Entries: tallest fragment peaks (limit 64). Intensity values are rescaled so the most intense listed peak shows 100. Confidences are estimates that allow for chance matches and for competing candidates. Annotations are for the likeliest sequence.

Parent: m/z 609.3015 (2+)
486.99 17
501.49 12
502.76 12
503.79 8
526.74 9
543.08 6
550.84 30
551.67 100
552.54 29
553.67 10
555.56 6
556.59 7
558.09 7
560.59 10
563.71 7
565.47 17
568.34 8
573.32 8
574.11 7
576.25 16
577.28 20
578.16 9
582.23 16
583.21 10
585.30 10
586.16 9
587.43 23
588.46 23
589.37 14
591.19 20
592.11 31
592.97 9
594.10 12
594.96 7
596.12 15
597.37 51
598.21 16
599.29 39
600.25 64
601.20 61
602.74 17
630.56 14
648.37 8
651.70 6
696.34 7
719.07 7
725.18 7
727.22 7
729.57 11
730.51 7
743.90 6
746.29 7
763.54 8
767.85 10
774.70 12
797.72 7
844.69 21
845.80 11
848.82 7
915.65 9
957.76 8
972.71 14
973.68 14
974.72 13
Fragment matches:
| m/z | ion |
|---|---|
| 486.99 | y9^2 |
| 501.49 | y4 |
| 588.46 | b6 |
| 600.25 | precursor-18^2 |
| 630.56 | y5 |
| 729.57 | y6 |
| 730.51 | y6 iso1 |
| 844.69 | y7 |
| 845.80 | y7 iso1 |
| 915.65 | y8 |
| 972.71 | y9 |
Candidates, best first:
  NMGADVETRPK (confidence 99%)
Chemical formula: C49H84N16O18S

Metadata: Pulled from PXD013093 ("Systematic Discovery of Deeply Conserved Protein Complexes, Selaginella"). The sample analysed here came from Selaginella moellendorffii. The sample: run type: fraction series; material: green tissue; extract: native protein extract, size exclusion chromatography; fraction: SEC fraction 20. Proteins were cut into peptides with trypsin. The instrument in this experiment was Orbitrap Fusion Lumos. Fragment m/z values are accurate only to about 0.5.